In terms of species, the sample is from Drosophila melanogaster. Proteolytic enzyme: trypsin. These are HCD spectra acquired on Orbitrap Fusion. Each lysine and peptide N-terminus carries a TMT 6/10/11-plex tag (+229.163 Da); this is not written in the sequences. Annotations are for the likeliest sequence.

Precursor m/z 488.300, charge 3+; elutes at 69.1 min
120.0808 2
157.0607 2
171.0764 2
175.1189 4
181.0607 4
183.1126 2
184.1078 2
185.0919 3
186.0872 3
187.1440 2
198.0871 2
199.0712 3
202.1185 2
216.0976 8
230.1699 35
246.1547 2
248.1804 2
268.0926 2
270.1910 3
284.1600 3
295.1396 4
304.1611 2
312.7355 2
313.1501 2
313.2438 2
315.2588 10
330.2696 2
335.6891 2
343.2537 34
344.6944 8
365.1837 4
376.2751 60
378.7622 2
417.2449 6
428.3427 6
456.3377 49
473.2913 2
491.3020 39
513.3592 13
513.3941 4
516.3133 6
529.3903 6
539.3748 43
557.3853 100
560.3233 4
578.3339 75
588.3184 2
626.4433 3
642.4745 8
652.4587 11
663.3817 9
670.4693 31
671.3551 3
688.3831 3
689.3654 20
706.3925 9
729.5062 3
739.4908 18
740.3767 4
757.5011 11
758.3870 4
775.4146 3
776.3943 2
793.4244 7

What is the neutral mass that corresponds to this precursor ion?
1461.878 Da, i.e. (m/z − 1.00728) × 3.

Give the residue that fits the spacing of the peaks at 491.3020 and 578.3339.
Gap: 87.0319 | Match: serine (S) | Residue mass: 87.0320

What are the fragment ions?
376.2751 is y1+ +K, 491.3020 is y2+ +D, 246.1547 is y2++, 578.3339 is y3+ +S, 706.3925 is y4+ +Q, 793.4244 is y5+ +S, 343.2537 is b1+ +L, 456.3377 is b2+ +I, 557.3853 is b3+ +T, 670.4693 is b4+ +L, 757.5011 is b5+ +S, 473.2913 is y2-H2O+, 560.3233 is y3-H2O+, 688.3831 is y4-H2O+, 689.3654 is y4-NH3+, 344.6944 is y4-H2O++, 775.4146 is y5-H2O+, 776.3943 is y5-NH3+, 539.3748 is b3-H2O+, 652.4587 is b4-H2O+, 739.4908 is b5-H2O+, 315.2588 is a1+, 428.3427 is a2+, 529.3903 is a3+, 642.4745 is a4+, 729.5062 is a5+, 198.0871 is SQ-H2O internal, 216.0976 is SQ internal, 230.1699 is intact tag

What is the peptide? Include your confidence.
1) LITLSQSDK | 99%

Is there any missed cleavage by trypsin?
None were missed.

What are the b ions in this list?
b1, b2, b3, b4 and b5.

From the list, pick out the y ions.
y1, y2, y3, y4 and y5.

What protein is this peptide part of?
Tubulin polymerization-promoting protein homolog (ringer, Q9VV43), residues 56 to 64.